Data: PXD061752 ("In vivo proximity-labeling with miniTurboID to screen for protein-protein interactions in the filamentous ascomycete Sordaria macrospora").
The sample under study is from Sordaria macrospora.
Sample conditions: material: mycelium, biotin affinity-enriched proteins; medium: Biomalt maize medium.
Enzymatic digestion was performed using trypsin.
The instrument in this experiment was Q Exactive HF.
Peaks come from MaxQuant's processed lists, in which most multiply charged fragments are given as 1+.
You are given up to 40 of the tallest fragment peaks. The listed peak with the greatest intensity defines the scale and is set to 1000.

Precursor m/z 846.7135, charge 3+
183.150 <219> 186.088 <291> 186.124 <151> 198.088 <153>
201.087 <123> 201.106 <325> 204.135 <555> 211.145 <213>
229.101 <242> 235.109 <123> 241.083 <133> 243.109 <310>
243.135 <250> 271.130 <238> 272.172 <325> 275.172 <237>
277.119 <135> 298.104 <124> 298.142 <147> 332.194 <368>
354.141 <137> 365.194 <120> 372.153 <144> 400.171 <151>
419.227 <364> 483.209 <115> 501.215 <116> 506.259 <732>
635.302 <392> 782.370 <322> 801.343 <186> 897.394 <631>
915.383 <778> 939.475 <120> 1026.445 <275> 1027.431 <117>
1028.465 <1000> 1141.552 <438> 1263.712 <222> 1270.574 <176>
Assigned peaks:
- y2, 204.135
- y3, 275.172
- y4, 332.194
- y5, 419.227
- y6, 506.259
- y7, 635.302
- y8, 782.370
- y9, 897.394
- y10, 1026.445
- b2, 271.130
- b3, 400.171
- b4, 501.215
- b6, 801.343
- b7, 915.383
- b8, 1028.465
- b9, 1141.552
- y2-H2O, 186.124
- b4-H2O, 483.209
- a2, 243.135
- int GQ, 186.088
- int GGQ, 243.109
- int FE, 277.119
- int HNL, 365.194
- int EGGQ, 372.153
Matches:
1. [Formyl]-EIETYHNLLEGGQEDFESSGAGK: 0.90
Formula: C108H160N28O43
Intensity explained: 74%
Bond coverage: 16 of 22
Protein: Keratin, type I cytoskeletal 9 (KRT9, P35527)
Residues: 450-472
Species: Homo sapiens